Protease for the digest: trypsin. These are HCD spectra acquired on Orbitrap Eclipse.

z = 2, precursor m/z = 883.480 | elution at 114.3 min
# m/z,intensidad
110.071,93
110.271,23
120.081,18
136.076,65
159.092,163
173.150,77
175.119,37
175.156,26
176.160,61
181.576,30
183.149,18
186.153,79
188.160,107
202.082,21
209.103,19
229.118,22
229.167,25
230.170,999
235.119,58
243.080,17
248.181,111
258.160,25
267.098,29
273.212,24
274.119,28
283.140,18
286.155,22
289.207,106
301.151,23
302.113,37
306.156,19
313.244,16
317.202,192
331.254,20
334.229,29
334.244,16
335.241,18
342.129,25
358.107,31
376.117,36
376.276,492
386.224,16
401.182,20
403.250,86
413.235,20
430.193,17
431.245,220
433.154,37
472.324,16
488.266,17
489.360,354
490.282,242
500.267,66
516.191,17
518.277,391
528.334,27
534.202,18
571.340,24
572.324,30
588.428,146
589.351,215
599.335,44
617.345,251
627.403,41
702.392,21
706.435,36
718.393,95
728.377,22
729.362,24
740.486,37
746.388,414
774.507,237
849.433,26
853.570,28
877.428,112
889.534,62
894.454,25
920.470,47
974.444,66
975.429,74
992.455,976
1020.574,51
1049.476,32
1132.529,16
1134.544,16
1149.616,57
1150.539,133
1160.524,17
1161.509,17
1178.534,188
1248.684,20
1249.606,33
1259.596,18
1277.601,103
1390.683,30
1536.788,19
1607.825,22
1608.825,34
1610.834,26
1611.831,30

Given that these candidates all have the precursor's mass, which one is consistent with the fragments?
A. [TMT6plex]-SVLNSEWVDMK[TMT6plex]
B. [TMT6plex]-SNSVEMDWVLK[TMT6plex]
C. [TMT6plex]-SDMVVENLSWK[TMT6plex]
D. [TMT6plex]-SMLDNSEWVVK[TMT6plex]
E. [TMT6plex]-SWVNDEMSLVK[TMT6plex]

Option B, [TMT6plex]-SNSVEMDWVLK[TMT6plex]. How many b and y ions does each candidate match? 3 for A, 18 for B, 3 for C, 5 for D and 5 for E.

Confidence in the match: 99%
Marked peaks: 159.092 Imm-W | 202.082 int NS | 229.118 int VE | 230.170 whole tag | 258.160 int WV-CO | 274.119 int DW-CO | 283.140 int NSV-H2O | 286.155 int WV | 289.207 a1+ | 301.151 int NSV | 302.113 int DW | 317.202 b1+ | 358.107 int EMD-H2O | 376.117 int EMD | 376.276 y1+ | 401.182 int DWV | 403.250 a2+ | 413.235 b2-H2O+ | 430.193 int NSVE | 431.245 b2+ | 433.154 int MDW | 489.360 y2+ | 490.282 a3+ | 500.267 b3-H2O+ | 518.277 b3+ | 588.428 y3+ | 589.351 a4+ | 599.335 b4-H2O+ | 617.345 b4+ | 718.393 a5+ | 728.377 b5-H2O+ | 729.362 b5-NH3+ | 746.388 b5+ | 774.507 y4+ | 849.433 a6+ | 877.428 b6+ | 889.534 y5+ | 974.444 b7-H2O+ | 975.429 b7-NH3+ | 992.455 b7+ | 1020.574 y6+ | 1149.616 y7+ | 1150.539 a8+ | 1160.524 b8-H2O+ | 1161.509 b8-NH3+ | 1178.534 b8+ | 1248.684 y8+ | 1249.606 a9+ | 1259.596 b9-H2O+ | 1277.601 b9+ | 1390.683 b10+